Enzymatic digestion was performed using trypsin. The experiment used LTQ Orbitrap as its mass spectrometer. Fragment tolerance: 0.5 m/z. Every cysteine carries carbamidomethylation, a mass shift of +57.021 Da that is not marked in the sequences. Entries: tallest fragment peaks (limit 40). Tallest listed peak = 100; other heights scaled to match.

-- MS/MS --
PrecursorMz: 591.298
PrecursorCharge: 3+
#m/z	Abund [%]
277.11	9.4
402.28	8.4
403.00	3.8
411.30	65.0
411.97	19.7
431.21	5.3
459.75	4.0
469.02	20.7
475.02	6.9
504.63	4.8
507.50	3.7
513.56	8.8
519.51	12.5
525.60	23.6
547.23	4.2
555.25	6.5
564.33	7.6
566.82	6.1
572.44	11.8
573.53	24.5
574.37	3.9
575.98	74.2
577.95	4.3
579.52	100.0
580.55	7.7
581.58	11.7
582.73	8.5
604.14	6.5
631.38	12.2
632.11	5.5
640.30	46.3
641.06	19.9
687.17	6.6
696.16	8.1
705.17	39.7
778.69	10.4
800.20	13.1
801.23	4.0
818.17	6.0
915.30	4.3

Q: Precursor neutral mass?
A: Multiplying (m/z − 1.00728) by 3 gives a neutral mass of 1770.872 Da.

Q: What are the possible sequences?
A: ESFEETLDPFSSKKK
Confidence: 0.99

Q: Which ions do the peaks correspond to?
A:
402.28,y7-H2O²⁺
411.30,y7²⁺
459.75,y8-H2O²⁺
469.02,y8²⁺
519.51,y13³⁺
525.60,y9²⁺
566.82,y10-H2O²⁺
575.98,y10²⁺
604.14,b5-H2O
631.38,y11-H2O²⁺
640.30,y11²⁺
705.17,y12²⁺
778.69,y13²⁺

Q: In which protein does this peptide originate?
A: Coagulation factor XIII A chain (F13a1, Q8BH61), residues 572 to 586.

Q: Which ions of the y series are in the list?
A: y7, y8, y9, y10, y11, y12 and y13.

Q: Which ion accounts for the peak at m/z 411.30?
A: For m/z 411.30, the assignment is y7²⁺: the last 7 residues (PFSSKKK), charge 2+.

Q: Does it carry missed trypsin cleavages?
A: The peptide has 2, after K13 and K14.